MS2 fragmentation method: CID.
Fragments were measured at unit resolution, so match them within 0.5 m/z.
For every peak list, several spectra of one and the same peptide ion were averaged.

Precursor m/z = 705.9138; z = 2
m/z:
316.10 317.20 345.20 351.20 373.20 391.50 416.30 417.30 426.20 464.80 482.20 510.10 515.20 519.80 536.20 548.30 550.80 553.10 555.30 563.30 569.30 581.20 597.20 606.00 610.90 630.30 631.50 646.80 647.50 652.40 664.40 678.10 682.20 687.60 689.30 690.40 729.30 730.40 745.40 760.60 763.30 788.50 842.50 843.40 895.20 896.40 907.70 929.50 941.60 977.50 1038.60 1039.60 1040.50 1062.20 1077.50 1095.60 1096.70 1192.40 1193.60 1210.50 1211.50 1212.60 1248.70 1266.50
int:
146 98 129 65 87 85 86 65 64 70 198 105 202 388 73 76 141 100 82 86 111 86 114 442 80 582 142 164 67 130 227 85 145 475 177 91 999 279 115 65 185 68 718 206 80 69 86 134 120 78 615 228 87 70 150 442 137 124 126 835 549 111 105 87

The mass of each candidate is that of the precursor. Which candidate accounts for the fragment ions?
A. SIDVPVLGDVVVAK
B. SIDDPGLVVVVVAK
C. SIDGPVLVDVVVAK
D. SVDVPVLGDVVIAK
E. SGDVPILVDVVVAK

Answer: C, SIDGPVLVDVVVAK.

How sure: 99%
Peak identities: 416.30 is y4; 515.20 is y5; 630.30 is y6; 729.30 is y7; 842.50 is y8; 941.60 is y9; 1038.60 is y10; 519.80 is y10++; 1095.60 is y11; 548.30 is y11++; 1210.50 is y12; 606.00 is y12++; 316.10 is b3; 373.20 is b4; 569.30 is b6; 682.20 is b7; 896.40 is b9; 1193.60 is b12; 763.30 is b8-H2O; 977.50 is b10-H2O; 345.20 is a4; 730.40 is y7 iso1; 843.40 is y8 iso1; 1039.60 is y10 iso1; 1096.70 is y11 iso1; 1211.50 is y12 iso1